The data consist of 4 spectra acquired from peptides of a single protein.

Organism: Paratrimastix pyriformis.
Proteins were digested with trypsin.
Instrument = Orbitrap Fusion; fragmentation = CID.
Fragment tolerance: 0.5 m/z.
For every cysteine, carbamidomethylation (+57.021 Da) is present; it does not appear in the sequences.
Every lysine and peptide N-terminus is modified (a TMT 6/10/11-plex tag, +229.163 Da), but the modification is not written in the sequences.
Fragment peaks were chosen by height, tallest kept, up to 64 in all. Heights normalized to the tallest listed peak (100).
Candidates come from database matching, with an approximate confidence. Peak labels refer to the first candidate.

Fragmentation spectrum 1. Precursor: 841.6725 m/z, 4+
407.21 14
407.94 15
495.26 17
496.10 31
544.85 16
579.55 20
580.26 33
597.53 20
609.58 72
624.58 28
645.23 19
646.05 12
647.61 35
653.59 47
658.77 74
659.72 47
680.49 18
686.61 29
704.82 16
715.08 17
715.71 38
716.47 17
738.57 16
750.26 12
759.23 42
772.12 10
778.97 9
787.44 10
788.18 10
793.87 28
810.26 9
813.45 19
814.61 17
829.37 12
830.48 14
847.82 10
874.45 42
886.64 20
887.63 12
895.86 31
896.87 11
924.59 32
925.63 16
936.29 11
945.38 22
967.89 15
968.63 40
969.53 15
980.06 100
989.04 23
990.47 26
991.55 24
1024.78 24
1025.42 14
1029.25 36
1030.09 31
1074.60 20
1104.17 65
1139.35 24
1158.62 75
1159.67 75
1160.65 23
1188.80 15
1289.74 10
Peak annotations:
| m/z | ion |
|---|---|
| 495.26 | b6++ |
| 544.85 | b7++ |
| 609.58 | b8++ |
| 658.77 | b9++ |
| 715.71 | b10++ |
| 738.57 | y14++ |
| 759.23 | b11++ |
| 787.44 | b12++ |
| 788.18 | y15++ |
| 829.37 | b5 |
| 886.64 | b14-H2O++ |
| 895.86 | y17++ or b14++ |
| 924.59 | y18++ |
| 945.38 | b15++ |
| 967.89 | y19++ |
| 990.47 | y9 |
| 1024.78 | y20++ |
| 1029.25 | b17-H2O++ |
| 1158.62 | y11 |
| 1289.74 | y12 |
Shortlist:
1. EYHGICVEVISGDTVSVMPAPTATNPHPR 99%

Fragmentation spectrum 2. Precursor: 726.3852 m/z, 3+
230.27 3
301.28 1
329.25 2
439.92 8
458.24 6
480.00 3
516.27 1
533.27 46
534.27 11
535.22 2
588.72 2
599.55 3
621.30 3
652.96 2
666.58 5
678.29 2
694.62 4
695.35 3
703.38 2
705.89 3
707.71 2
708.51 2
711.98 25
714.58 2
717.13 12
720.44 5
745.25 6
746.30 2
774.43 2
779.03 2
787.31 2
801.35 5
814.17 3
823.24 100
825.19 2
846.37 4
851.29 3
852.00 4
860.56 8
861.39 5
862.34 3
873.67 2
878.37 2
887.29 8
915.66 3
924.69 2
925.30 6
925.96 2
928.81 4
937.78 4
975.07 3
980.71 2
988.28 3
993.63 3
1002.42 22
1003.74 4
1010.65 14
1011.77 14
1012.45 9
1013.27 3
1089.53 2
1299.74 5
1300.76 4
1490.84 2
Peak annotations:
| m/z | ion |
|---|---|
| 329.25 | b1 |
| 439.92 | b5++ |
| 533.27 | y5 |
| 534.27 | y5 M+1 |
| 621.30 | b3 |
| 666.58 | b10++ |
| 717.13 | b11++ |
| 745.25 | y7 |
| 746.30 | y7 M+1 |
| 823.24 | b13++ |
| 846.37 | y8 |
| 860.56 | y16++ |
| 887.29 | b15++ |
| 1002.42 | y10 |
| 1089.53 | y11 |
| 1299.74 | y13 |
| 1300.76 | y13 M+1 |
Shortlist:
1. VEYTRPLSGVTPDGATER 99%

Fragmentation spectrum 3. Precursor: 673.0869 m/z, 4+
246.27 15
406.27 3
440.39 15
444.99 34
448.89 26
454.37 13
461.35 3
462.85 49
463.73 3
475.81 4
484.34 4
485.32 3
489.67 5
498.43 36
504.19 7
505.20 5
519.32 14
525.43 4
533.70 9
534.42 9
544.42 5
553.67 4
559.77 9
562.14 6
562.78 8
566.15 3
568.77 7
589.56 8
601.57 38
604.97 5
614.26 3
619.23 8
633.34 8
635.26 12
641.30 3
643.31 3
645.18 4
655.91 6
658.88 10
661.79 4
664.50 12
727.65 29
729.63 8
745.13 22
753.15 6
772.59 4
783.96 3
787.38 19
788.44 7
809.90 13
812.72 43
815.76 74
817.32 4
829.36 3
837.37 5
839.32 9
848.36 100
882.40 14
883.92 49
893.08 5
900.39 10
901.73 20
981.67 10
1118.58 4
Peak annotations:
| m/z | ion |
|---|---|
| 246.27 | y2 |
| 444.99 | y7++ |
| 462.85 | b5++ |
| 498.43 | b6++ |
| 504.19 | y4 |
| 533.70 | b7++ |
| 544.42 | b2 |
| 601.57 | y10++ or b14+++ |
| 619.23 | y5 |
| 635.26 | y17+++ |
| 658.88 | y11++ |
| 727.65 | y12++ |
| 745.13 | b11++ |
| 783.96 | y13++ |
| 787.38 | b4 |
| 788.44 | b4 M+1 |
| 812.72 | y14++ |
| 815.76 | b19+++ |
| 848.36 | y15++ |
| 883.92 | y16++ |
| 901.73 | b14++ |
Shortlist:
1. WQENHAAGIHDIAELRDEEAR 99%

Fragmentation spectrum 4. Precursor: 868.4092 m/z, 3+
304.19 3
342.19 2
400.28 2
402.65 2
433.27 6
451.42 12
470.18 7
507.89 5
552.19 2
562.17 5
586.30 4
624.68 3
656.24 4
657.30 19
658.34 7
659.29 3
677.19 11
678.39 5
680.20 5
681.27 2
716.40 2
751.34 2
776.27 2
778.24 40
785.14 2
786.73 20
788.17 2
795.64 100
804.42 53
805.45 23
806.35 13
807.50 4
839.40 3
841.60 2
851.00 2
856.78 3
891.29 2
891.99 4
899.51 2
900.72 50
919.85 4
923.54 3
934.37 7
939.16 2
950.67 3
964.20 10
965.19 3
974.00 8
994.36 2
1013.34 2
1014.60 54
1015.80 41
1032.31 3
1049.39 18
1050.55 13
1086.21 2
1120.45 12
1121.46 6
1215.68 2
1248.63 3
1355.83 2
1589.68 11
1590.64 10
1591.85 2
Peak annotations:
| m/z | ion |
|---|---|
| 304.19 | y2 |
| 400.28 | b2 |
| 433.27 | y3 |
| 451.42 | b6++ |
| 562.17 | y4 |
| 586.30 | b3 |
| 624.68 | y10++ |
| 657.30 | b4 |
| 658.34 | b4 M+1 |
| 677.19 | y5 |
| 778.24 | b12++ |
| 786.73 | y13-NH3++ or y13-H2O++ |
| 795.64 | y13++ |
| 804.42 | b5 |
| 805.45 | b5 M+1 |
| 806.35 | y6 |
| 807.50 | y6 M+1 |
| 899.51 | b14++ |
| 900.72 | y15++ |
| 934.37 | y7 |
| 964.20 | b15++ |
| 974.00 | y16++ |
| 1014.60 | b7 |
| 1015.80 | b7 M+1 |
| 1032.31 | y8-NH3 |
| 1049.39 | y8 |
| 1050.55 | y8 M+1 |
| 1120.45 | y9 |
| 1121.46 | y9 M+1 |
| 1248.63 | y10 |
| 1355.83 | b10 |
| 1589.68 | y13 |
| 1590.64 | y13 M+1 |
Shortlist:
1. GLWAFPLPDEQADQEDEEER 99%

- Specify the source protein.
  Ribonuclease TUDOR 1 (PAPYR_394, A0ABQ8UVL2).

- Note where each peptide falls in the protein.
  WQENHAAGIHDIAELRDEEAR (141-161), EYHGICVEVISGDTVSVMPAPTATNPHPR (309-337), VEYTRPLSGVTPDGATER (385-402), GLWAFPLPDEQADQEDEEER (634-653).

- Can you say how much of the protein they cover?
  88 of its 917 residues (10%).